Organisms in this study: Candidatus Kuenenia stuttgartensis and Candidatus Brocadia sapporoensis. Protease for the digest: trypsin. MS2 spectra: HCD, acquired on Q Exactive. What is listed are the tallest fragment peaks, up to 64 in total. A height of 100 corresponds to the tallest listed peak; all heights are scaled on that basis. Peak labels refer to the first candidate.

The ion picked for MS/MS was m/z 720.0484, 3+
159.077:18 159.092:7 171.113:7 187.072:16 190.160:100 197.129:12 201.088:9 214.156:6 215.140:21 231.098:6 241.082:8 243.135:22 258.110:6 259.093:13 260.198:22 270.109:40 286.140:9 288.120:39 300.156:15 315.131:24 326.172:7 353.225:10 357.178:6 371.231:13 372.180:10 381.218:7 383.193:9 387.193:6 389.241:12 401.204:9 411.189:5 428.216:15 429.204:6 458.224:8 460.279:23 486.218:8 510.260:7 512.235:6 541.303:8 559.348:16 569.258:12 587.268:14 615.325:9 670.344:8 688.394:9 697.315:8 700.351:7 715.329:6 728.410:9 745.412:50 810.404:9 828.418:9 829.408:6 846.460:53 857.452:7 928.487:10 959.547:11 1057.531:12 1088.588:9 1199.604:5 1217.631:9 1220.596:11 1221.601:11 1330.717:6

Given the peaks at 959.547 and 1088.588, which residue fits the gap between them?
The peaks are 129.041 apart, matching glutamate (E) with residue mass 129.043.

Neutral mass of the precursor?
2157.123 Da, the result of (m/z minus 1.00728) times 3.

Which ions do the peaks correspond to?
260.198 → y(2)
389.241 → y(3)
460.279 → y(4)
559.348 → y(5)
688.394 → y(6)
745.412 → y(7)
846.460 → y(8)
959.547 → y(9)
1088.588 → y(10)
1217.631 → y(11)
1330.717 → y(12)
159.077 → b(2)
288.120 → b(3)
401.204 → b(4)
458.224 → b(5)
587.268 → b(6)
715.329 → b(7)
828.418 → b(8)
371.231 → y(3)-H2O
270.109 → b(3)-H2O
383.193 → b(4)-H2O
569.258 → b(6)-H2O
697.315 → b(7)-H2O
810.404 → b(8)-H2O
171.113 → internal-IG
187.072 → internal-GE
197.129 → internal-IT-H2O
201.088 → internal-AE
215.140 → internal-IT
231.098 → internal-TE
241.082 → internal-EE-H2O
243.135 → internal-EI
258.110 → internal-EQ
259.093 → internal-EE
286.140 → internal-GEV
300.156 → internal-EIG
315.131 → internal-GEQ
357.178 → internal-GEVA
372.180 → internal-LEE
428.216 → internal-IGEQ

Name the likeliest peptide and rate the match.
GTEIGEQILEEITGEVAEIK
Probability correct: 99%

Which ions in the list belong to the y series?
y2, y3, y4, y5, y6, y7, y8, y9, y10, y11 and y12.

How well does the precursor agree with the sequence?
Calculated m/z: 720.0424; error: +8.4 ppm.